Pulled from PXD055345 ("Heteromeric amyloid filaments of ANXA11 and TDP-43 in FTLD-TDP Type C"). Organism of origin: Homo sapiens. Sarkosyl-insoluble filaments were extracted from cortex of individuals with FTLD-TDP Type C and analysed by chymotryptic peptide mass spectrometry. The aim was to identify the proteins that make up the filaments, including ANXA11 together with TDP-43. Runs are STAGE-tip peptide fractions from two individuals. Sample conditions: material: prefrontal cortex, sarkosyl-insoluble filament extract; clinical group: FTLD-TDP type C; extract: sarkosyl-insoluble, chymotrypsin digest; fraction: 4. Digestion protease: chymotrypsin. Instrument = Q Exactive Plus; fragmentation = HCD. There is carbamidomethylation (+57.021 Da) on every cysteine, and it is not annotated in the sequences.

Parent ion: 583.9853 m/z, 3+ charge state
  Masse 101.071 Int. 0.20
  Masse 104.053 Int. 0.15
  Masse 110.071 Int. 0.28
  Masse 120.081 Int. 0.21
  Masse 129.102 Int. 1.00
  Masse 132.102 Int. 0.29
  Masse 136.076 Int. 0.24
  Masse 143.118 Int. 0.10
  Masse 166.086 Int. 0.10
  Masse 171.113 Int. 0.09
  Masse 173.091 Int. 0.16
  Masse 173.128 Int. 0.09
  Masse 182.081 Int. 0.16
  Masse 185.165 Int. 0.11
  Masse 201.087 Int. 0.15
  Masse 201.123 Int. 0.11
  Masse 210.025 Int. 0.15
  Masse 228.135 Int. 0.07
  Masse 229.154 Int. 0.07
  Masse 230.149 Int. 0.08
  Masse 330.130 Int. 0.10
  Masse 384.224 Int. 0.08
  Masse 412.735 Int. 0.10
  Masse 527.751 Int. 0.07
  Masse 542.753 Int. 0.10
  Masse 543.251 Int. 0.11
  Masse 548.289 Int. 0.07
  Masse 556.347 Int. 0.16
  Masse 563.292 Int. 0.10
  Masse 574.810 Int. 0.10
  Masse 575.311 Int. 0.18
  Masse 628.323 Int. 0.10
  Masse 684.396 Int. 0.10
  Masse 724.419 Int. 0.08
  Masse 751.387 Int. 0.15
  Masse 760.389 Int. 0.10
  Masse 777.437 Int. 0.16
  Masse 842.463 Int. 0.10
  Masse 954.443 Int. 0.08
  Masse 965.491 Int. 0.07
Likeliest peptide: VAKGTVQTGMDTTKTVL, probability 99%
Modified residues: none
Formula: C74H132N20O26S
Precursor mass error: -0.1 ppm
Intensity explained: 31%
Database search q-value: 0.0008
Protein: Perilipin-4 (PLIN4, Q96Q06)
Residues: 611-627
Species: Homo sapiens
Observed mass: 1748.934 Da
Order not fixed by the main ion series: V1-A2, K3-V6, D11-T15
Peak assignments: 101.07 Q immonium | 104.05 M immonium | 132.10 y1 | 143.12 a2 | 171.11 b2 | 384.22 b8-H2O²⁺ | 412.74 b9-H2O²⁺ | 556.35 b6 | 684.40 b7 | 751.39 b15-H2O²⁺ | 760.39 b15²⁺ | 777.44 y7 | 842.46 b9 | 965.49 y9